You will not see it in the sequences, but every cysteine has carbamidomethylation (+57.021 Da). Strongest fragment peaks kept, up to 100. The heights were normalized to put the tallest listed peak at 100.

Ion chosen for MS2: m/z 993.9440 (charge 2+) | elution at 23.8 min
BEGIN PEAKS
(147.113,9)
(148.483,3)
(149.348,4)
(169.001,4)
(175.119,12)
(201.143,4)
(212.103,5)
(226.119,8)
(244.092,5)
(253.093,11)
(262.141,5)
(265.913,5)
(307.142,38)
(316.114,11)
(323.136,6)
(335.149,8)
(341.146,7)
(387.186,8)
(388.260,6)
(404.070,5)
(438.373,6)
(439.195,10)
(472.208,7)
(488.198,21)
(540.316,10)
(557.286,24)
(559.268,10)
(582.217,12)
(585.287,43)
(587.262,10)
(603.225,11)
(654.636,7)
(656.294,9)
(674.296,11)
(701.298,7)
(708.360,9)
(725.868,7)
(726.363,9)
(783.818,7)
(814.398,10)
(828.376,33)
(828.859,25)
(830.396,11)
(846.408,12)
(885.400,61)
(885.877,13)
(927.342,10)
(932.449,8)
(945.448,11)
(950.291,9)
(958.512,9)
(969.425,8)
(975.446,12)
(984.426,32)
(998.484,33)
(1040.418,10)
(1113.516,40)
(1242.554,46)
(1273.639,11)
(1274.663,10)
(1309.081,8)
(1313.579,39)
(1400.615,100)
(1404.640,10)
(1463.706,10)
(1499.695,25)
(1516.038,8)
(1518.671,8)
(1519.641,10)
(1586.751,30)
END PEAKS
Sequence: ATGEEVSAEDLGGADLHCR
Confidence: very strong, 99%
Mass error: -0.7 ppm
Bond coverage: 12 of 18
Protein match: Methylcrotonoyl-CoA carboxylase beta chain, mitochondrial (MCCC2, Q9HCC0)
Location: 250-268
Taxon: Homo sapiens
Neutral mass: 1985.873 Da
Order not fixed by the main ion series: A1-E5, G13-D15
Fragment annotation: 175.119 y1; 212.103 b3-18; 244.092 int GAD; 316.114 int GEE; 335.149 y2; 341.146 b4-18; 387.186 int EVSA; 472.208 y3; 488.198 b5; 559.268 a6; 585.287 y4; 587.262 b6; 656.294 b7-18; 674.296 b7; 828.376 y7; 885.400 y8; 998.484 y9; 1113.516 y10; 1242.554 y11; 1313.579 y12; 1400.615 y13; 1499.695 y14

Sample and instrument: This sample is of Homo sapiens origin. The sample: run type: fraction series; strain: Hep3B; material: cells; health: hepatocellular carcinoma; method: Q Exactive, data-dependent LC-MS/MS; fraction: fraction 18. Fragmented by HCD.